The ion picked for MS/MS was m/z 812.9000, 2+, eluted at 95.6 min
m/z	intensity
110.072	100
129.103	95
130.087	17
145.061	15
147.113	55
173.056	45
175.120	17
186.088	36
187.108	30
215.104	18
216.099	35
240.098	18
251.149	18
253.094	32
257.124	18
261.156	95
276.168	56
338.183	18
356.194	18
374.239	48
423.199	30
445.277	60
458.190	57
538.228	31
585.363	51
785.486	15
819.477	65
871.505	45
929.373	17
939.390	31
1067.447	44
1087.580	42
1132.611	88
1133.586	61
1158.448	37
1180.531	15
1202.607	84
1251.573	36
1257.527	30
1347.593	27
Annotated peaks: H immonium 110.072, y1-H2O 129.103, y1-NH3 130.087, a1 145.061, y1 147.113, b1 173.056, GQ internal 186.088, LH internal 251.149, HD internal 253.094, QQ internal 257.124, y2 261.156, y3 374.239, b3 423.199, y4 445.277, b4 538.228, y8 871.505, b8 939.390, b9 1067.447, y10 1087.580, b10 1180.531, y11 1202.607, b11 1251.573
Interpretation: [Carbamyl]-ELHDSEGQQLALNK, very high
Elemental formula: C67H109N21O26
Calculated mass: 1623.7853 Da
Precursor mass error: +0.1 ppm
From protein: Serine/threonine-protein kinase MRCK alpha (CDC42BPA, Q5VT25)
Position in protein: 721-734
Taxon: Homo sapiens
Stretches of unproven order: L2-H3, S5-E6, G7-Q8

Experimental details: The sample was sourced from Homo sapiens. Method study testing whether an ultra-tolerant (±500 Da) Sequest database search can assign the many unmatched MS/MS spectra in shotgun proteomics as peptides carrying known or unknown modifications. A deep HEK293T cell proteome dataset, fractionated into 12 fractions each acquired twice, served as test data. Experimental condition: strain: HEK293T; material: cells; method: Q Exactive, data-dependent MS/MS. Proteins were cut into peptides with trypsin. The fragments were produced by HCD.